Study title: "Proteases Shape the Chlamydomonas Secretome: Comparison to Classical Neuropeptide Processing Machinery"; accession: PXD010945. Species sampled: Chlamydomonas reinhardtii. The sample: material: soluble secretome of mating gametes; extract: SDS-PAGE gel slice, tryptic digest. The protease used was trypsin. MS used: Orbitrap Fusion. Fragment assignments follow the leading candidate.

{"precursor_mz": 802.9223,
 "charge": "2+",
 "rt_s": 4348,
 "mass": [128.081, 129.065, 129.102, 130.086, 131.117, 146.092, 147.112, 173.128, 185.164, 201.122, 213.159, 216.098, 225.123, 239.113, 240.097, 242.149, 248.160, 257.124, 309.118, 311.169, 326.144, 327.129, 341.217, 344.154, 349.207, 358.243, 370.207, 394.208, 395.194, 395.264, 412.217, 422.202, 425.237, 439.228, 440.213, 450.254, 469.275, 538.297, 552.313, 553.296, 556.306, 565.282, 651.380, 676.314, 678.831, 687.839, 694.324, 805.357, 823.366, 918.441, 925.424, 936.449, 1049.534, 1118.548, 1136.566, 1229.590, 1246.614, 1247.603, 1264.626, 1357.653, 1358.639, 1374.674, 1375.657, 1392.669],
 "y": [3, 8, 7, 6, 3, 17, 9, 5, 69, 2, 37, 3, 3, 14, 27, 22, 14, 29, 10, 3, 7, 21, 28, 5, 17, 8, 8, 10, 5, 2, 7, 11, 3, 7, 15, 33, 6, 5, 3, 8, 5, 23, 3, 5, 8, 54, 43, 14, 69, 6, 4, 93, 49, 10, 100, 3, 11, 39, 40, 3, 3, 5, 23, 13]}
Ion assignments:
- y1, 147.112
- y2, 248.160
- y3, 349.207
- y4, 450.254
- y5, 565.282
- y6, 694.324
- y7, 823.366
- y8, 936.449
- y9, 1049.534
- y10, 1136.566
- y11, 1264.626
- b2, 213.159
- b3, 341.217
- b4, 469.275
- b5, 556.306
- y1-H2O, 129.102
- y1-NH3, 130.086
- y6-H2O, 676.314
- y7-H2O, 805.357
- y8-H2O, 918.441
- y10-H2O, 1118.548
- y11-H2O, 1246.614
- y11-NH3, 1247.603
- y12-H2O, 1374.674
- y12-NH3, 1375.657
- y12-H2O 2+, 687.839
- b5-H2O, 538.297
- b6-H2O, 651.380
- a2, 185.164
- SL-CO internal, 173.128
- SL internal, 201.122
- QS internal, 216.098
- LQ internal, 242.149
- QQ internal, 257.124
- QQS-H2O internal, 326.144
- QQS internal, 344.154
- LQQ internal, 370.207
Likeliest peptide: VLQQSLLEEDTTTK (0.99)
PTMs: none | Formula: C68H117N17O27 | Calculated monoisotopic mass: 1603.8305 Da | Explained intensity: 80% | Bonds covered: 12 of 13 | From protein: Lon N-terminal domain-containing protein (CHLRE_02g141550v5, A0A2K3E436) | Location: 171-184 | Organism: Chlamydomonas reinhardtii | Observed mass: 1603.830 Da | Order not fixed by the main ion series: V1-L2